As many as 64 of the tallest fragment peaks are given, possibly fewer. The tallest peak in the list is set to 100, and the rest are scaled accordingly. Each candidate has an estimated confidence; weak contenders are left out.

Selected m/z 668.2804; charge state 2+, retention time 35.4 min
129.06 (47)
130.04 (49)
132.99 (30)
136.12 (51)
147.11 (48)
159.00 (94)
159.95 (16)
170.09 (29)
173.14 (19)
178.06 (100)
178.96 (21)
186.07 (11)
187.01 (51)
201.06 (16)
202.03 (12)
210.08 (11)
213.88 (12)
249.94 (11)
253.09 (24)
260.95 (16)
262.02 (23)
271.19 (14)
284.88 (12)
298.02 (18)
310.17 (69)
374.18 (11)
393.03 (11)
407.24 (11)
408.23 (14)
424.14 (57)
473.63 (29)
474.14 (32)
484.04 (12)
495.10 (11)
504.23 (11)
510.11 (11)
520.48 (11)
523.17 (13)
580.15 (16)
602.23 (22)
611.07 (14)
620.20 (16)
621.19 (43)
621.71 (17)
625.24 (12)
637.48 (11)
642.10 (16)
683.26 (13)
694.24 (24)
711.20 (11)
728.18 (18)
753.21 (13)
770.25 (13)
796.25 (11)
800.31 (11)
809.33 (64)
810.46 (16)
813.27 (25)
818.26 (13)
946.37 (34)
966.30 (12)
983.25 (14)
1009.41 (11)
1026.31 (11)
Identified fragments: 147.11 = y1 +K; 310.17 = y2 +Y; 424.14 = y3 +N; 523.17 = y4 +V; 580.15 = y5 +G; 694.24 = y6 +N; 809.33 = y7 +D; 946.37 = y8 +H; 474.14 = y8++; 642.10 = b4; 813.27 = b6 +NG; 1026.31 = b8 +VN; 129.06 = y1-H2O; 130.04 = y1-NH3; 796.25 = b6-NH3; 1009.41 = b8-NH3; 728.18 = a5; 407.24 = b6++ or y3-NH3; 136.12 = imm(Y); 159.00 = imm(W); 810.46 = y7 M+1
Likeliest peptide: (+43.01)-WC(+57.02)HDNGVNYK (0.75)

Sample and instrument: The proteins had been digested by trypsin. Precursors were fragmented using HCD. Fragment m/z values are accurate only to about 0.5.